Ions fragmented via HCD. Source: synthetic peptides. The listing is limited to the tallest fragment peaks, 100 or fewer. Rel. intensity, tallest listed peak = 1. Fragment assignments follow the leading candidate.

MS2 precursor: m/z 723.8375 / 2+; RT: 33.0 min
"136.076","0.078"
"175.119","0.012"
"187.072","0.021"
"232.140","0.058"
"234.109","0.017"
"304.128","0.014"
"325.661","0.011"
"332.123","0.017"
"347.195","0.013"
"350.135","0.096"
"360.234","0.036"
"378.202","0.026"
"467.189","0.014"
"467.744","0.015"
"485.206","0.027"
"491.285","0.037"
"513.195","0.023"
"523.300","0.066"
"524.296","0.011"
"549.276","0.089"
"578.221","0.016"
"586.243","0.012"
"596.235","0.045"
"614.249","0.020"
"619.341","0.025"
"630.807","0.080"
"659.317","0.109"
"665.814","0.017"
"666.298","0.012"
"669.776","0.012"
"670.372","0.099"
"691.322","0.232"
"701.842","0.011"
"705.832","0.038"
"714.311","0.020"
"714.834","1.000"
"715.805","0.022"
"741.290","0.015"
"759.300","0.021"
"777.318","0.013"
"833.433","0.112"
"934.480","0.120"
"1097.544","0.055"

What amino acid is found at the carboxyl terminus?
R (arginine).

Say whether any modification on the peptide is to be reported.
No, nothing to report.

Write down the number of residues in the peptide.
11 residues.

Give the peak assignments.
175.119,y1
232.140,y2
360.234,y3
523.300,y4
670.372,y5
833.433,y6
934.480,y7
467.744,y7(2+)
1097.544,y8
549.276,y8(2+)
630.807,y9(2+)
659.317,y10(2+)
187.072,b2
350.135,b3
513.195,b4
614.249,b5
777.318,b6
332.123,b3-H2O
596.235,b5-H2O
759.300,b6-H2O
485.206,a4
714.834,prec-H2O(2+)
136.076,imm. Y

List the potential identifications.
#1 EGYYTYFYKGR | 99%

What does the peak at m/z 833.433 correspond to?
For m/z 833.433, the assignment is y6: the last 6 residues (YFYKGR), charge 1+.